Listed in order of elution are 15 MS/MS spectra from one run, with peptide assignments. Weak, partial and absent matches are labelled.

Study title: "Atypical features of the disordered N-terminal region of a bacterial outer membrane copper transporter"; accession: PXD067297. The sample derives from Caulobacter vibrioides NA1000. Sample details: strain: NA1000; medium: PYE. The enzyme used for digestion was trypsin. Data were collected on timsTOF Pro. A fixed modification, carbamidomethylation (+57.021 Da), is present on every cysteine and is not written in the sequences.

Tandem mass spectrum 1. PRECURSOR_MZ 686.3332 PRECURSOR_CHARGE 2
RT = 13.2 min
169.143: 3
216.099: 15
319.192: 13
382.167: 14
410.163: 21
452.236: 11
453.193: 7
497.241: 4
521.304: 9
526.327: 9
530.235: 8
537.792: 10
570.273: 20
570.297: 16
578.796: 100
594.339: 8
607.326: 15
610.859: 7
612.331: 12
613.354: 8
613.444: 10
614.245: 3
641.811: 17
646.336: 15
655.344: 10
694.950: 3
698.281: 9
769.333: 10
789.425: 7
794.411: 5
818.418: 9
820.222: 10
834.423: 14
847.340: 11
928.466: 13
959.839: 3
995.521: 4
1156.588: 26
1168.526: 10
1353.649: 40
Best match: unassigned

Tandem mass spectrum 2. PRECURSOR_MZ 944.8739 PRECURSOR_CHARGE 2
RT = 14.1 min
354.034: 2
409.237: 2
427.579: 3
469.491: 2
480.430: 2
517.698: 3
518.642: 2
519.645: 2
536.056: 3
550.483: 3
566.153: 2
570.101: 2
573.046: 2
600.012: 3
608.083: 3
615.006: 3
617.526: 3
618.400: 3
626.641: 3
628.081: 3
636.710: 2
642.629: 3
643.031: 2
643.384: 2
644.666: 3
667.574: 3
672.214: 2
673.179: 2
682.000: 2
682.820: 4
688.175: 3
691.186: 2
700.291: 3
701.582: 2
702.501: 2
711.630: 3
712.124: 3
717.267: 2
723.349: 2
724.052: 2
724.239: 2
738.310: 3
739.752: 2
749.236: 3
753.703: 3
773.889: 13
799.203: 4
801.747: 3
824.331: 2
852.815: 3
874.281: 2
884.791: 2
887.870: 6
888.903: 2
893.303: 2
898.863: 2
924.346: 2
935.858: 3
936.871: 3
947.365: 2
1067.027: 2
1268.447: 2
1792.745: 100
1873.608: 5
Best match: unidentified

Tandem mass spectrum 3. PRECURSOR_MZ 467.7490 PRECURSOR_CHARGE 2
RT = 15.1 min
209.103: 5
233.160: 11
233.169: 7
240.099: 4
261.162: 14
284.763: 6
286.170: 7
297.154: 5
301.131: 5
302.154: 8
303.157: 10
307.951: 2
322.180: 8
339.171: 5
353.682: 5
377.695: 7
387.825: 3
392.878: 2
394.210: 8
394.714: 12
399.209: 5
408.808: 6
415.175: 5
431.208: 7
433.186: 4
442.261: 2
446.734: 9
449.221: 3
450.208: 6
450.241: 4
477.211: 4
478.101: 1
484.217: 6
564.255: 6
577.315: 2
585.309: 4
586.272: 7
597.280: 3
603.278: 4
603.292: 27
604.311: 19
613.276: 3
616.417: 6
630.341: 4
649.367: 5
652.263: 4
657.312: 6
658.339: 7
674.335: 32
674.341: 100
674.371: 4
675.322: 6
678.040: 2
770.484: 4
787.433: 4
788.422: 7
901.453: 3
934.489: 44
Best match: not identified

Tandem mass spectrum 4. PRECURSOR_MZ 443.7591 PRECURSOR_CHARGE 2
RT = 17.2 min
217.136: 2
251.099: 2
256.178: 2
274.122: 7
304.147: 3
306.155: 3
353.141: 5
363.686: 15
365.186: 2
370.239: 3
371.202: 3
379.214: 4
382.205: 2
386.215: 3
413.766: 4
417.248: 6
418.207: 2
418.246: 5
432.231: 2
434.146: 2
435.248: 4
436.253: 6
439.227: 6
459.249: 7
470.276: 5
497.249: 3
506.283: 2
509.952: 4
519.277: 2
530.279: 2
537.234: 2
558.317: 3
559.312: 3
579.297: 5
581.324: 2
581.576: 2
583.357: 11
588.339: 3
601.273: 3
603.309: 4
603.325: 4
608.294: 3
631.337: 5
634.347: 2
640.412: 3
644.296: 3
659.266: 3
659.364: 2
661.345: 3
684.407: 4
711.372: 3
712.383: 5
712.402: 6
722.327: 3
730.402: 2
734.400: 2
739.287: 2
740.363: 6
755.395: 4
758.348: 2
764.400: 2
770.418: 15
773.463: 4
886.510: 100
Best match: no confident match

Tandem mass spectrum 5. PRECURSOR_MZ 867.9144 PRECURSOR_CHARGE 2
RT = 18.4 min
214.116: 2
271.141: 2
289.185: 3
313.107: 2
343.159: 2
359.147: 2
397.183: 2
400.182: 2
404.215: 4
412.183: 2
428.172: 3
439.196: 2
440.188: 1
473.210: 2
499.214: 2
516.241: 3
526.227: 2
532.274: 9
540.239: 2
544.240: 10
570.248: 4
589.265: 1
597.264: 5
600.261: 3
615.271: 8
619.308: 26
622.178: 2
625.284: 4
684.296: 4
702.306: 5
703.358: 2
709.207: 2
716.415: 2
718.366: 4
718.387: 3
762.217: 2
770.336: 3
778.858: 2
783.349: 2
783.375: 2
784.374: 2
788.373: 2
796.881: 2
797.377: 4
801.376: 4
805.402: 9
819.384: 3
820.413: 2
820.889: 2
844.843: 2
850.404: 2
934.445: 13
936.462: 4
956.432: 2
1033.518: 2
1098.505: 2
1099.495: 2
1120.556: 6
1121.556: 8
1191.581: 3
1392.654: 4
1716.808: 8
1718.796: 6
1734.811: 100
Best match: no peptide assigned

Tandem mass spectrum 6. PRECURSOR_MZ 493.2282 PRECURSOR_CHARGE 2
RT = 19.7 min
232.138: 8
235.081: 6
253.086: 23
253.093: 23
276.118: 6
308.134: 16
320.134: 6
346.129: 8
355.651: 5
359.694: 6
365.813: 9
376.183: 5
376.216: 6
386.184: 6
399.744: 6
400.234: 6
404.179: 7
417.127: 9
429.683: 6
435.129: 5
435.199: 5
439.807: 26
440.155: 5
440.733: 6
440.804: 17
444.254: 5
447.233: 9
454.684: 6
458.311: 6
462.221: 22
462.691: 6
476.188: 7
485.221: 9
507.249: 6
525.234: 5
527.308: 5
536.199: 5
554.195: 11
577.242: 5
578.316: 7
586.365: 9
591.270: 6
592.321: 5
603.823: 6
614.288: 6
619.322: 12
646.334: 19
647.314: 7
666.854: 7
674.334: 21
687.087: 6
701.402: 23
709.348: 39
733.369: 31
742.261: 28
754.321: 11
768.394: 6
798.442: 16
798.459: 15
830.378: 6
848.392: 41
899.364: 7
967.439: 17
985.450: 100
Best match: no confident match

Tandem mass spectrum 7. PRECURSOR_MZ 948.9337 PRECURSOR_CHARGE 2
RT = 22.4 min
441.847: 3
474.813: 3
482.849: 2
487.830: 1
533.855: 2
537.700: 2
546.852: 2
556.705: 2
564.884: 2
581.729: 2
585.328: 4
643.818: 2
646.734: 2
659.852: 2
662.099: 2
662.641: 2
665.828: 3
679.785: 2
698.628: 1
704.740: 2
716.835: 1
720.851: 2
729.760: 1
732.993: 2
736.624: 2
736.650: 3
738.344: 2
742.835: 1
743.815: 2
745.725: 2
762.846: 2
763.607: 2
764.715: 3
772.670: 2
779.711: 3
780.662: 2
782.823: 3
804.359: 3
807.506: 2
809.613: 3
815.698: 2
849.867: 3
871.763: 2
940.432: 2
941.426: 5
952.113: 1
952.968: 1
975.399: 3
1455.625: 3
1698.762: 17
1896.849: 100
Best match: unidentified

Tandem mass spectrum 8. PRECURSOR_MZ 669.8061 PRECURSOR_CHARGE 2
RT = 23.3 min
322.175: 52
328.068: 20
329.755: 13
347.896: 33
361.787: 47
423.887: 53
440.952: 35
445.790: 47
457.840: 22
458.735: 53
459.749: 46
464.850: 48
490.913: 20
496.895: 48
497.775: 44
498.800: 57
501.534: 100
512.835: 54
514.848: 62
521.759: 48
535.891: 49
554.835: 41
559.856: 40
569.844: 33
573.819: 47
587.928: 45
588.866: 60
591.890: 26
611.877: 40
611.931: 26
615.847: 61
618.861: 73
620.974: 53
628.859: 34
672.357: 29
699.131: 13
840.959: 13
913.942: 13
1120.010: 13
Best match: no reliable match

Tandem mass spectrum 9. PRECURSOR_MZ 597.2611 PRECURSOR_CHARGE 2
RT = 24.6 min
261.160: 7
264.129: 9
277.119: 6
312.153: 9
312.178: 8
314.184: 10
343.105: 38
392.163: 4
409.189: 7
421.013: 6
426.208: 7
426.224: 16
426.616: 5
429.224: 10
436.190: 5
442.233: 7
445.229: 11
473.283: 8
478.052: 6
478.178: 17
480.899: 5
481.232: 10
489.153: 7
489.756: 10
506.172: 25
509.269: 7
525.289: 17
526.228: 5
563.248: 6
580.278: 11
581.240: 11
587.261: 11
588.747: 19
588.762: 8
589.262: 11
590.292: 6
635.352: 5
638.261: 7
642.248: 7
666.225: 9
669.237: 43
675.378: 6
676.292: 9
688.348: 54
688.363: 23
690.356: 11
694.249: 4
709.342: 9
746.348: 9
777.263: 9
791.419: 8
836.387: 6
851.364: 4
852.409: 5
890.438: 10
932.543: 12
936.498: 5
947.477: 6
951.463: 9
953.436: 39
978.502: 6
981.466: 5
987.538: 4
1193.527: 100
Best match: unassigned

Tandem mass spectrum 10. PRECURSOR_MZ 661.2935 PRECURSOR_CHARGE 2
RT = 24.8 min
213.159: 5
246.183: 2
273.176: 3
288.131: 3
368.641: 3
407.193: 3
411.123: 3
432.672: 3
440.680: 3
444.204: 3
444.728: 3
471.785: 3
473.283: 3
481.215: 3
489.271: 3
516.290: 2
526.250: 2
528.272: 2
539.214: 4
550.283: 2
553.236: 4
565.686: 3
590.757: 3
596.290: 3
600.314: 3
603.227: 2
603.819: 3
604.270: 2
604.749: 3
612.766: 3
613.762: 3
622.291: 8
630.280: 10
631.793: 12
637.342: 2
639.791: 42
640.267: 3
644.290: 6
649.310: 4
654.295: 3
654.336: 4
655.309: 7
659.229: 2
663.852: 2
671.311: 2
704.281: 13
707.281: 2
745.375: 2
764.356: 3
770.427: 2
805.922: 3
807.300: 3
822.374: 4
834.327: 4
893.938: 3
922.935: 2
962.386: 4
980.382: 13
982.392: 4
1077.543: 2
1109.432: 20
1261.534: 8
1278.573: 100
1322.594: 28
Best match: none found

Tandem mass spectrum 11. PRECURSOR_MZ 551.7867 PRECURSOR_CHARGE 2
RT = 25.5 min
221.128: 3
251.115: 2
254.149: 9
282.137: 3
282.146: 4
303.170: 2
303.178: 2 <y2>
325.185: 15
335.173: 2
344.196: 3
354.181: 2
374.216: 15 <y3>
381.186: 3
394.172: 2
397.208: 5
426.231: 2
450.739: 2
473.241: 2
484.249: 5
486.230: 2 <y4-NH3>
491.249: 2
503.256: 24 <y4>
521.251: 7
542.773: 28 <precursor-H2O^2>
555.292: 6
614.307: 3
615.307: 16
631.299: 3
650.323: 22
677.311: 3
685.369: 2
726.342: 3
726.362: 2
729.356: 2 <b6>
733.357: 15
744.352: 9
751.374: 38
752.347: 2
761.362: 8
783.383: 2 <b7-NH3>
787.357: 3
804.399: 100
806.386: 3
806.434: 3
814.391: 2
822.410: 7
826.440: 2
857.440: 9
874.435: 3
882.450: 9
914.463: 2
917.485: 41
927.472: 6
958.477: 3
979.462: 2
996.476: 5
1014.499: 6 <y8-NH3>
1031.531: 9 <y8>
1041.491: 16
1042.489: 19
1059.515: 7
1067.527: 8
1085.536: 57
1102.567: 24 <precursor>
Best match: ARRESEAQR 60%; other 40%

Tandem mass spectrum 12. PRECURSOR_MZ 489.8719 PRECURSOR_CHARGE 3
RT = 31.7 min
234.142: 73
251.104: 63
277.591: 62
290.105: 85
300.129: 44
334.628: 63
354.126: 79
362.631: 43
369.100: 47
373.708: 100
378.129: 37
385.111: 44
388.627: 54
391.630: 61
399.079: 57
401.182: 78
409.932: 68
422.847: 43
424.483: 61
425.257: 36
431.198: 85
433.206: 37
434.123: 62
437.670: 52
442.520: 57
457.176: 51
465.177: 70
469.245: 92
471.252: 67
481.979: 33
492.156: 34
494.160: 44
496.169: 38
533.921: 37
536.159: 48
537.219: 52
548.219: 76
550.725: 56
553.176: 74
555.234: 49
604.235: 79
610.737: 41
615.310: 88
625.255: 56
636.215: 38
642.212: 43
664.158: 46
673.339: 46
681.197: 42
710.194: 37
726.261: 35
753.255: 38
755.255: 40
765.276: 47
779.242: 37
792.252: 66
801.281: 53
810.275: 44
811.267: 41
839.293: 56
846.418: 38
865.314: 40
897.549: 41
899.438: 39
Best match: not identified

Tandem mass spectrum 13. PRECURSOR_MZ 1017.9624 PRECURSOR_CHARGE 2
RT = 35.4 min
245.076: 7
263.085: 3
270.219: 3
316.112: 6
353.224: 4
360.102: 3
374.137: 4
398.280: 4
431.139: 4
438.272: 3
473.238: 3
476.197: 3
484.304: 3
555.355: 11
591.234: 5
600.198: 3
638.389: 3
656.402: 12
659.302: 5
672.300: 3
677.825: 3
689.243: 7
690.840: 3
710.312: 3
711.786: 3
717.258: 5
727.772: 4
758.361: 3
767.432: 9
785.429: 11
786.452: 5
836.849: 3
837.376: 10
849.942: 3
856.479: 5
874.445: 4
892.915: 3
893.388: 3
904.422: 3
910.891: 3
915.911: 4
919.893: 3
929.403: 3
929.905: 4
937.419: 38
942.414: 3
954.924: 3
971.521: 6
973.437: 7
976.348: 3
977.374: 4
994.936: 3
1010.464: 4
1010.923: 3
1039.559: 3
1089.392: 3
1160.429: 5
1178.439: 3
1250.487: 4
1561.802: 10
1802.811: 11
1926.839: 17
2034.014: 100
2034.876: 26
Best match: no peptide assigned
Part of the spectrum fits: LALVSATEANSAEDADDEAAA (2+, m/z 1017.46): 476.20 [y5]; 656.40 [b7]; 856.48 [b9]; 977.37 [y10]; 1178.44 [y12]

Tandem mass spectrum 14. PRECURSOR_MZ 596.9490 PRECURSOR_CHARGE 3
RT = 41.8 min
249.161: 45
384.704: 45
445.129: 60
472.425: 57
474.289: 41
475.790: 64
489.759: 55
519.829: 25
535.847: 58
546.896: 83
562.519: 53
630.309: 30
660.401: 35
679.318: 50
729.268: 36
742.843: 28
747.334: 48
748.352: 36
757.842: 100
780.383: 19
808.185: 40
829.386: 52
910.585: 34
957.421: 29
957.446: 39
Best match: unidentified

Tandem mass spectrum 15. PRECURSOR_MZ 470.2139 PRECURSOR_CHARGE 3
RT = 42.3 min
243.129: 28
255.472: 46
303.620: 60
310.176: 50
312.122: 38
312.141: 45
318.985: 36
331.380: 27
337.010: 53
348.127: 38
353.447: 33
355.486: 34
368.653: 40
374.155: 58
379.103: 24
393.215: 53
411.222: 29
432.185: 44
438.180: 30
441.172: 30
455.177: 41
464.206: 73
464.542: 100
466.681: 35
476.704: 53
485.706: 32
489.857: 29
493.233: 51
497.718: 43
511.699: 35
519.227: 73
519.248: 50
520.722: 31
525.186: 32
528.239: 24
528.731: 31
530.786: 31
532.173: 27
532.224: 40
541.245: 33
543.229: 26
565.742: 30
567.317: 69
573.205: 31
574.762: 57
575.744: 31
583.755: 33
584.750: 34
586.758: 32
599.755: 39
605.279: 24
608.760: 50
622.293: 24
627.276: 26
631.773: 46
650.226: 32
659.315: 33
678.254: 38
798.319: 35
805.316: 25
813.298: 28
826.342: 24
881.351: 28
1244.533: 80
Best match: no peptide assigned